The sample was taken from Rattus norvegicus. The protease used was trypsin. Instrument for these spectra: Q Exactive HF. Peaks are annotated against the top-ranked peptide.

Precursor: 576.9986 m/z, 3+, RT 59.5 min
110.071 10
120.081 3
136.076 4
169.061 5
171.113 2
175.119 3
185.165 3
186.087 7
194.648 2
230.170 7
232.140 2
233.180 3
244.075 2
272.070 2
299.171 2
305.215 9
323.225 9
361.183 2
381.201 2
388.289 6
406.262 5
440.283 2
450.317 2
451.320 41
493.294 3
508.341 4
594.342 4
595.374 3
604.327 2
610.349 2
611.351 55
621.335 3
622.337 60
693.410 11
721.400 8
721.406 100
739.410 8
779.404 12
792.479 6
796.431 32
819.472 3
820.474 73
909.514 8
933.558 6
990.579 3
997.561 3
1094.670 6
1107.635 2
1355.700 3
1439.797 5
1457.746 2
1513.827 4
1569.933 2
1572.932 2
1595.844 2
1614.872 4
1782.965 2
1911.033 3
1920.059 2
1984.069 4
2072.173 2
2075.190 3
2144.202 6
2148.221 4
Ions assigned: 721.406: b4 | 820.474: b5 | 622.337: b3 | 611.351: y2 | 451.320: y1 | 796.431: y4 | 779.404: y4-NH3 | 693.410: a4 | 305.215: whole tag | 909.514: y5 | 739.410: y3 | 721.400: y3-H2O | 186.087: internal-GQ | 792.479: a5 | 933.558: b6 | 406.262: b1 | 594.342: a3 | 493.294: b2 | 990.579: b7 | 299.171: internal-IGQ | 171.113: internal-IG | 604.327: b3-H2O
Suggested sequence: [TMTpro]-TSEVVIGQC[Carbamidomethyl]K[TMTpro]
Probability: 99%
Other contenders: n/a
PTMs: a TMTpro tag on the N-terminus, carbamidomethylation on C9 and a TMTpro tag on K10 | Elemental formula: C62[13C]14H131N15[15N]4O23S | Calculated mass: 1727.9737 Da | Precursor error: +0.2 ppm | Backbone bonds with an ion: 9 of 9 | Organism: Rattus norvegicus